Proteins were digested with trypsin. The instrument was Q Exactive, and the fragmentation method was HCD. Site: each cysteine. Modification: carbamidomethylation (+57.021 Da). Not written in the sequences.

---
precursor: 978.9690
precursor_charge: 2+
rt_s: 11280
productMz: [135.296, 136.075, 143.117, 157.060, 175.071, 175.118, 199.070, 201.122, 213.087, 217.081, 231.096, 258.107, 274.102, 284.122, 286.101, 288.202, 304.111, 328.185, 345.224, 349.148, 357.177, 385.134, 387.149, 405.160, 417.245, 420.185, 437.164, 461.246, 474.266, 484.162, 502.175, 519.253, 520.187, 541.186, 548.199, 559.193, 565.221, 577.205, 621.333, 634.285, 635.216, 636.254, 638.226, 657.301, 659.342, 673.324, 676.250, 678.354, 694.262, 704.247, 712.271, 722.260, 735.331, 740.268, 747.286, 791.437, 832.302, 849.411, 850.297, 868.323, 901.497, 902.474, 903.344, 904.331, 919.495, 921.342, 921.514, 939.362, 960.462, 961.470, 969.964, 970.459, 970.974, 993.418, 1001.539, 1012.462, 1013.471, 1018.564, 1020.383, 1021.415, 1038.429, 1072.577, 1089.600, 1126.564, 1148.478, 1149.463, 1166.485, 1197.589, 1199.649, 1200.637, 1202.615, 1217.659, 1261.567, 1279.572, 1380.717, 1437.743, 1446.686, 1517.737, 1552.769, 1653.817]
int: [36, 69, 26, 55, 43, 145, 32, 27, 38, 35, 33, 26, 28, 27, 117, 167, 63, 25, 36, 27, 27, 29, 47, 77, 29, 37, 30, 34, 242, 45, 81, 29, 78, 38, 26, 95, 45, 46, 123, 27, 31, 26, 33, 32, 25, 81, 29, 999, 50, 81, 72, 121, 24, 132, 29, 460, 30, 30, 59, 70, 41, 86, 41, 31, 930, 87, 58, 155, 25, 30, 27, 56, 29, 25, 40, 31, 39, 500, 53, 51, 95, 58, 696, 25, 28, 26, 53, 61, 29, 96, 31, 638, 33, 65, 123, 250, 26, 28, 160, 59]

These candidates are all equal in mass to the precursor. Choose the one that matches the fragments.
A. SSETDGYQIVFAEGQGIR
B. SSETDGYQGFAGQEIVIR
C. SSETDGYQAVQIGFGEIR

C (SSETDGYQAVQIGFGEIR).

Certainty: 0.99
Fragment ions: 136.075 Imm-Y, 157.060 b2-18, 175.071 b2, 175.118 y1, 199.070 internal SE-18, 213.087 internal ET-18, 217.081 internal SE, 231.096 internal ET, 274.102 internal TDG, 286.101 b3-18, 288.202 y2, 304.111 b3, 349.148 internal GYQ, 387.149 b4-18, 405.160 b4, 417.245 y3, 420.185 internal GYQA, 437.164 internal TDGY, 474.266 y4, 502.175 b5-18, 520.187 b5, 559.193 b6-18, 577.205 b6, 621.333 y5, 678.354 y6, 712.271 a7, 722.260 b7-18, 740.268 b7, 791.437 y7, 868.323 b8, 902.474 y8-17, 919.495 y8, 939.362 b9, 969.964 precursor-18(2+), 970.459 precursor-17(2+), 1001.539 y9-17, 1018.564 y9, 1021.415 b10-17, 1038.429 b10, 1072.577 y10-17, 1089.600 y10, 1148.478 b11-18, 1149.463 b11-17, 1166.485 b11, 1199.649 y11-18, 1200.637 y11-17, 1217.659 y11, 1261.567 b12-18, 1279.572 b12, 1380.717 y12, 1437.743 y13, 1552.769 y14, 1653.817 y15